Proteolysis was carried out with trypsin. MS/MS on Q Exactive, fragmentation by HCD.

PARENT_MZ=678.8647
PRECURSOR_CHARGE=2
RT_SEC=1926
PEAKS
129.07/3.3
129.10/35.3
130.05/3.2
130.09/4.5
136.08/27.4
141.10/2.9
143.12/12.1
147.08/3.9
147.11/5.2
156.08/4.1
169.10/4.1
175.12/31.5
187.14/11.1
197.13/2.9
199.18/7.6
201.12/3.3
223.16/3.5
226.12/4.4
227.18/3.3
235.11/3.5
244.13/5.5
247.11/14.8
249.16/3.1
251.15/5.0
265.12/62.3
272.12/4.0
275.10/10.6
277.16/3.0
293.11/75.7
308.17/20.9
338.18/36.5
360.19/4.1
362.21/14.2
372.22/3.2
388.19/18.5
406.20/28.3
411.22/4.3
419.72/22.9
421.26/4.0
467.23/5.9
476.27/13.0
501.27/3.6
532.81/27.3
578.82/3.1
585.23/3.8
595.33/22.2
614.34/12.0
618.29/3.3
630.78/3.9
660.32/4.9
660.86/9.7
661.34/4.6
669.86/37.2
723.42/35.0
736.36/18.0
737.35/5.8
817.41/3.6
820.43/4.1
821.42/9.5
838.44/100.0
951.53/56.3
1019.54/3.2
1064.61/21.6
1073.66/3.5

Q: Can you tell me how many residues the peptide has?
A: Residue count: 10.

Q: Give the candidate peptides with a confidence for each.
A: Q[Deamidated]YLLDKKEYR (firm)

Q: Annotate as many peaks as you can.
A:
136.08 → imm(Y)
175.12 → y1
199.18 → int(LL-CO)
227.18 → int(LL)
244.13 → int(DK)
249.16 → int(YL-CO)
265.12 → a2
275.10 → b2-H2O
277.16 → int(YL)
293.11 → b2
338.18 → y2
362.21 → y5^2
372.22 → int(DKK)
388.19 → b3-H2O
406.20 → b3
411.22 → y6-NH3^2
419.72 → y6^2
467.23 → y3
476.27 → y7^2
501.27 → b4-H2O
532.81 → y8^2
595.33 → y4
614.34 → y9^2
669.86 → p-H2O^2
723.42 → y5
820.43 → y6-H2O
821.42 → y6-NH3
838.44 → y6
951.53 → y7
1019.54 → b8
1064.61 → y8

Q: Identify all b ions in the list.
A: b2, b3 and b8.

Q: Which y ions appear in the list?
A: y1, y2, y3, y4, y5, y6, y7, y8 and y9.

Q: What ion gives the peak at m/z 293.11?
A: m/z 293.11, ion b2, the first 2 residues (QY), charge 1+.

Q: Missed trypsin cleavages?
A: Missed after K6 and K7; count 2.